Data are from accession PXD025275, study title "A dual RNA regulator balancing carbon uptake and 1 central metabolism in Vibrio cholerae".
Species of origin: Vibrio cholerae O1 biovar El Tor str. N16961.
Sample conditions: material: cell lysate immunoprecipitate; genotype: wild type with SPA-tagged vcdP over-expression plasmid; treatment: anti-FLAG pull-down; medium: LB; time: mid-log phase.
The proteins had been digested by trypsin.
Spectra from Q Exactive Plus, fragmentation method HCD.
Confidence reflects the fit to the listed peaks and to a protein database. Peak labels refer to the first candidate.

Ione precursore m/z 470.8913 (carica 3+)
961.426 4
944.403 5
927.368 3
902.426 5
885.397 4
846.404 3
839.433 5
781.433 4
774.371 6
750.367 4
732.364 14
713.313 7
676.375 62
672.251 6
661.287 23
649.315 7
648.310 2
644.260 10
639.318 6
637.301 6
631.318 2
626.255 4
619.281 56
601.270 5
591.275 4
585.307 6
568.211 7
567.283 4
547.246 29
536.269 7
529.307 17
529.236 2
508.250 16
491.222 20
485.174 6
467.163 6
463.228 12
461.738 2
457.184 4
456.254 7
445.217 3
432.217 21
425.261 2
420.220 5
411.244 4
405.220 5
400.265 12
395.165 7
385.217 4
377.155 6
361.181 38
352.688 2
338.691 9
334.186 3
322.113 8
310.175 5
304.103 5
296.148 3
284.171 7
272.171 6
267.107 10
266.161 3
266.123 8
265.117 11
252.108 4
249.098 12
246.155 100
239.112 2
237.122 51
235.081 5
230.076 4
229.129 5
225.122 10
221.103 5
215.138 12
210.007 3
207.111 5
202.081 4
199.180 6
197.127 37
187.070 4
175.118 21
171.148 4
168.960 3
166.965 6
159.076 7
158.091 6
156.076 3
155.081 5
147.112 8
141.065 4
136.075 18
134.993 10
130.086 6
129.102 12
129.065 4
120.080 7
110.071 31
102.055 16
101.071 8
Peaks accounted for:
- 175.118: y(1)
- 246.155: y(2)
- 361.181: y(3)
- 432.217: y(4)
- 547.246: y(5)
- 661.287: y(6)
- 774.371: y(7)
- 902.426: y(8)
- 750.367: b(6)
- 158.091: y(1)-NH3
- 229.129: y(2)-NH3
- 529.236: y(5)-H2O
- 265.117: y(5)-H2O^2
- 644.260: y(6)-NH3
- 885.397: y(8)-NH3
- 225.122: b(2)-H2O
- 491.222: b(4)-H2O
- 619.281: b(5)-H2O
- 732.364: b(6)-H2O
- 846.404: b(7)-H2O
- 961.426: b(8)-H2O
- 102.055: a(1)
- 215.138: a(2)
- 159.076: internal-DA-CO
- 187.070: internal-DA
- 202.081: internal-ND-CO
- 230.076: internal-ND
- 239.112: internal-EH-CO
- 249.098: internal-EH-H2O
- 266.123: internal-HQ
- 267.107: internal-EH
- 377.155: internal-EHQ-H2O
- 395.165: internal-EHQ
- 508.250: internal-LEHQ
- 101.071: Imm-Q
- 110.071: Imm-H
Candidate: ELEHQLNDADAR
Est. probability: 99%
Mods: none | Precursor mass error: -1.0 ppm | Backbone bonds with an ion: 8 of 11 | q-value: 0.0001 | Taxon: Vibrio cholerae